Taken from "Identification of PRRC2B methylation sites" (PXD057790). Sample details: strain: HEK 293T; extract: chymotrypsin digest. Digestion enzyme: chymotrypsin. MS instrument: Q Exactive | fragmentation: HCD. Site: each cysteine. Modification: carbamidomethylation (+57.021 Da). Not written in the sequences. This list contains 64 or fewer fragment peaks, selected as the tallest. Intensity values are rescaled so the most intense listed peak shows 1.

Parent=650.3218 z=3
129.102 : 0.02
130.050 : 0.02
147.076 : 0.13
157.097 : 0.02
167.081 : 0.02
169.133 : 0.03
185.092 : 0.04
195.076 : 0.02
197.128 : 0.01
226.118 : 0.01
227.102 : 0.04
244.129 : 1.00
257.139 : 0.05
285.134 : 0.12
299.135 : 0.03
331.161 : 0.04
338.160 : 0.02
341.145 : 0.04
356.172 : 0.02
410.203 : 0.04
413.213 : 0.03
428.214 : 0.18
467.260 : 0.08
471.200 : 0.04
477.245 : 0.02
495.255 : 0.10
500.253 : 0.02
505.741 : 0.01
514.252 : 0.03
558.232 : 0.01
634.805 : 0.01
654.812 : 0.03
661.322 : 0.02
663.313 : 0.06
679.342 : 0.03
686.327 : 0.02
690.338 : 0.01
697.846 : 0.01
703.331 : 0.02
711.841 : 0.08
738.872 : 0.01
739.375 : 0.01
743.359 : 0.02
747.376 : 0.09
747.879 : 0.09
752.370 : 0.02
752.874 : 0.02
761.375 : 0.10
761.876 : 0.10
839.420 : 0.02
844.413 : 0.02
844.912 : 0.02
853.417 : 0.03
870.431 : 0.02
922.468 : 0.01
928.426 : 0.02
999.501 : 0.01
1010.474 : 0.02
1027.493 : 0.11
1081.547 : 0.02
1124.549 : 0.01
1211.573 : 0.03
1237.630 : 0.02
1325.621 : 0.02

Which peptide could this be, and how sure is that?
HFADSKQNVPSGGPVPSPQ - 0.99

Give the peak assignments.
147.076 [y1]; 244.129 [y2]; 331.161 [y3]; 428.214 [y4]; 922.468 [y10]; 285.134 [b2]; 356.172 [b3]; 471.200 [b4]; 558.232 [b5]; 686.327 [b6]; 928.426 [b8]; 1027.493 [b9]; 514.252 [b9^2]; 1124.549 [b10]; 1211.573 [b11]; 634.805 [b12^2]; 1325.621 [b13]; 663.313 [b13^2]; 711.841 [b14^2]; 761.375 [b15^2]; 853.417 [b17^2]; 130.050 [y1-NH3]; 226.118 [y2-H2O]; 227.102 [y2-NH3]; 410.203 [y4-H2O]; 338.160 [b3-H2O]; 1010.474 [b9-NH3]; 505.741 [b9-NH3^2]; 703.331 [b14-NH3^2]; 752.370 [b15-H2O^2]; 844.413 [b17-H2O^2]; 844.912 [b17-NH3^2]; 257.139 [a2]; 999.501 [a9]; 157.097 [internal-PS-CO]; 167.081 [internal-PS-H2O]; 169.133 [internal-VP-CO]; 185.092 [internal-PS]; 197.128 [internal-VP]; 299.135 [internal-PSGG]; 495.255 [internal-PSGGPV]; 752.874 [b15-H2O^2+i]; 761.876 [b15^2+i]

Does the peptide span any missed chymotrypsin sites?
1 skipped, after F2.

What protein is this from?
Protein PRRC2B (PRRC2B, Q5JSZ5), residues 2137 to 2155.

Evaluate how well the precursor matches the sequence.
The calculated m/z equals 650.3219; accordingly, the error equals -0.2 ppm.

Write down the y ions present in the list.
y1, y2, y3, y4 and y10.